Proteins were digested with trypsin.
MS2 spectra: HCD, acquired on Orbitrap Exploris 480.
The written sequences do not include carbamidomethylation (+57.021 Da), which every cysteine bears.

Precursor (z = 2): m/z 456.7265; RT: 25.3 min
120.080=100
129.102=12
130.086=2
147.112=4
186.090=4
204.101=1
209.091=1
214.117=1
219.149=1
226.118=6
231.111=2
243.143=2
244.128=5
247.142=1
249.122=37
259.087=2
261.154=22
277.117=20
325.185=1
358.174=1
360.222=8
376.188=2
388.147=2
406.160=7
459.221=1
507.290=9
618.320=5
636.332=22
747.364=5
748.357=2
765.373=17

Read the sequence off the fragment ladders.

Precursor neutral mass is 911.438 Da (m/z 456.7265, charge state 2+).

y series, read from the C-terminus, starting from water plus a proton (19.018):
y1 147.112: +128.094 = K
y2 261.154: +114.042 = N
y3 360.222: +99.068 = V
y4 507.290: +147.068 = F
y5 636.332: +129.042 = E
y6 765.373: +129.041 = E
Subtract the last y ion from the whole peptide (MH+): 147.07 = F

The b-ion series, read from the N-terminus, with a start of 1.007 (one proton):
b2 277.117: +276.110 = possibly E + F (order not shown)
b3 406.160: +129.043 = E

Peptide match FEEFVNK; calc. mass 911.439 Da.

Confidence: 0.99
Peak annotations:
* 120.080 = imm(F)
* 249.122 = a2
* 636.332 = y5
* 261.154 = y2
* 277.117 = b2
* 765.373 = y6
* 129.102 = y1-H2O
* 507.290 = y4
* 360.222 = y3
* 406.160 = b3
* 618.320 = y5-H2O
* 747.364 = y6-H2O
* 244.128 = y2-NH3
* 147.112 = y1
* 130.086 = y1-NH3
* 388.147 = b3-H2O
* 376.188 = internal EFV
* 243.143 = y2-H2O
* 214.117 = internal VN
* 219.149 = internal FV-CO
* 358.174 = internal EFV-H2O
* 247.142 = internal FV